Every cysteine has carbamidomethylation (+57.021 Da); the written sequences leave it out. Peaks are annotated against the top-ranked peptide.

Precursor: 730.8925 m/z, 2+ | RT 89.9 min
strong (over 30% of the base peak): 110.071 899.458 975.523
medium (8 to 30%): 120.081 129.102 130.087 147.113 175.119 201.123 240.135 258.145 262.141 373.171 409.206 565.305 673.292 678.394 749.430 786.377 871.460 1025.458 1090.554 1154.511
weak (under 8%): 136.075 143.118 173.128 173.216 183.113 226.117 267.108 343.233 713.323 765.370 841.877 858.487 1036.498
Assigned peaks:
175.119 → y1 +R
565.305 → y5
678.394 → y6 +L
749.430 → y7 +A
975.523 → y9 +PE
1090.554 → y10 +D
201.123 → b2 +LS
258.145 → b3 +G
183.113 → b2-H2O
240.135 → b3-H2O
765.370 → b8-H2O
173.128 → a2
373.171 → int. SGLD
136.075 → Y immonium
Sequences that fit: {"LSGLDPEALGAVYR": "99%"}
Modifications: none | Molecular formula: C65H105N17O21 | Monoisotopic mass: 1459.7671 Da | Bonds covered: 8 of 13 | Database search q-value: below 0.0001 | Source protein: Protein translocase subunit SecD (secD, A0ACD4BAY9) | Location: 514-527
Probably co-isolated: TREGNDLIHEMEEAGVFDK (3+, m/z 730.68): y1 147.113, y2 262.141, y3 409.206, b6 673.292, b7 786.377, b8 899.458, y9 1025.458

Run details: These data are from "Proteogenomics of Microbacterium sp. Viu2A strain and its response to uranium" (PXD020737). The sample analysed here came from Microbacterium sp. Sample details: strain: Viu2A. The protease used was trypsin. Tandem mass spectra were obtained on Q Exactive HF.